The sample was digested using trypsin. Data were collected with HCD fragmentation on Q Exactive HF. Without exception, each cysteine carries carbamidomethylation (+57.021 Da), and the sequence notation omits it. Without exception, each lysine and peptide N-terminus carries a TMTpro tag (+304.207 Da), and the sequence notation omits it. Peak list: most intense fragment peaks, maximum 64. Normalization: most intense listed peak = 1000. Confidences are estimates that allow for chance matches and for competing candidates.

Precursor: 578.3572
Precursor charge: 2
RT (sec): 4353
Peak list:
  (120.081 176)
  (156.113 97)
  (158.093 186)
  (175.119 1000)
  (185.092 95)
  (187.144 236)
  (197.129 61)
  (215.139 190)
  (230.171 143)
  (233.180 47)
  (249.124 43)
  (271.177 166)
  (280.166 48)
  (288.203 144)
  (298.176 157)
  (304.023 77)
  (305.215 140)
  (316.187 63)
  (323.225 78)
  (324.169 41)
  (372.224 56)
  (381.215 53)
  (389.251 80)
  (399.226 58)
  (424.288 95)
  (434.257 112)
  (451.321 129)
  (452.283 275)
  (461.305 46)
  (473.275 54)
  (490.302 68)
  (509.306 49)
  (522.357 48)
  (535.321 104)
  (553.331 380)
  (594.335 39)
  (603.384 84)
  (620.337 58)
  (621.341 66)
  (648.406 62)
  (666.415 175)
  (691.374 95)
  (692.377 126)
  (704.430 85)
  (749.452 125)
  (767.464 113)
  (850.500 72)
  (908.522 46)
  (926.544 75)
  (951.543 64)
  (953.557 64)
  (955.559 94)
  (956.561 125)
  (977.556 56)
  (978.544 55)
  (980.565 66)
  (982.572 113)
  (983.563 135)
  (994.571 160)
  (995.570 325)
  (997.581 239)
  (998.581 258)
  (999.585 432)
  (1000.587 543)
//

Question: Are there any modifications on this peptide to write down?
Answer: Negative.

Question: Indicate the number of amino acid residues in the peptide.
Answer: 7 amino acid residues.

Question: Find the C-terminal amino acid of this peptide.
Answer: That is arginine (R).

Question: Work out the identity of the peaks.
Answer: 175.119: y1 +R, 288.203: y2 +L, 389.251: y3 +T, 490.302: y4 +T, 603.384: y5 +L, 704.430: y6 +T, 452.283: b1 +F, 553.331: b2 +T, 666.415: b3 +L, 767.464: b4 +T, 158.093: y1-NH3, 271.177: y2-NH3, 372.224: y3-NH3, 473.275: y4-NH3, 535.321: b2-H2O, 648.406: b3-H2O, 749.452: b4-H2O, 850.500: b5-H2O, 424.288: a1, 187.144: TL-CO internal, 197.129: TL-H2O internal, 215.139: TL internal, 298.176: TLT-H2O internal, 316.187: TLT internal, 120.081: imm. F, 305.215: intact tag

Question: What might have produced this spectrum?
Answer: FTLTTLR
Assignment confidence: near certain

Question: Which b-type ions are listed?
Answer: b1, b2, b3 and b4.